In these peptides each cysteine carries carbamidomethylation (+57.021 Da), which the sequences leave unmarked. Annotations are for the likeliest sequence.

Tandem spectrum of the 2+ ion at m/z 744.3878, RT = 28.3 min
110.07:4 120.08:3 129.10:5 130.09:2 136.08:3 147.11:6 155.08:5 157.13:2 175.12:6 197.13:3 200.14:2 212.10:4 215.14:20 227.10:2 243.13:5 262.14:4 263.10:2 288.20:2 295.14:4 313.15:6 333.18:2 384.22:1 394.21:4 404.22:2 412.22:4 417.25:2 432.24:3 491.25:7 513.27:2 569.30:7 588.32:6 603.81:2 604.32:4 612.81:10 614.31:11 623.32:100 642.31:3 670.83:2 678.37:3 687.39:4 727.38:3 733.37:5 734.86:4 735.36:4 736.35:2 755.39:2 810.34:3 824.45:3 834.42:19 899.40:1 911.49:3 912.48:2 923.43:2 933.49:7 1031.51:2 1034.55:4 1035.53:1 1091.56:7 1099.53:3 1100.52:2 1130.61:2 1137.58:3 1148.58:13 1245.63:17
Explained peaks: [(129.10, "y1-18"), (130.09, "y1-17"), (147.11, "y1"), (155.08, "int(PG)"), (212.10, "int(PGG)"), (215.14, "a2"), (243.13, "b2"), (262.14, "y2"), (313.15, "int(PGGT)"), (333.18, "y3"), (404.22, "y4"), (412.22, "int(PGGTV)"), (491.25, "y5"), (513.27, "int(PGGTVT)"), (604.32, "y6"), (614.31, "y13-18^2"), (623.32, "y13^2"), (733.37, "y7"), (755.39, "b8"), (834.42, "y8"), (933.49, "y9"), (1034.55, "y10"), (1091.56, "y11"), (1137.58, "b12-18"), (1148.58, "y12"), (1245.63, "y13")]
Sequence: EIPGGTVTEISAADK - 0.90
Matched intensity: 70% | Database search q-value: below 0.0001 | Neutral mass: 1486.761 Da | Order taken from the database: E1-I2
Likely also present: FDSPESHVGVAWR/2 at m/z 743.86, with y1 175.12, b2 263.10, y3 432.24, y5 588.32, y6 687.39, y7 824.45

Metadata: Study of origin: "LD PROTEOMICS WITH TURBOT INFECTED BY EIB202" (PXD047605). The sample was prepared from Scophthalmus maximus. Experimental condition: material: liver lipid droplets; time: 48 hours post-injection; treatment: PBS injection (control). Protein digestion was performed with trypsin. For these measurements the instrument was Q Exactive HF and fragmentation was done by HCD.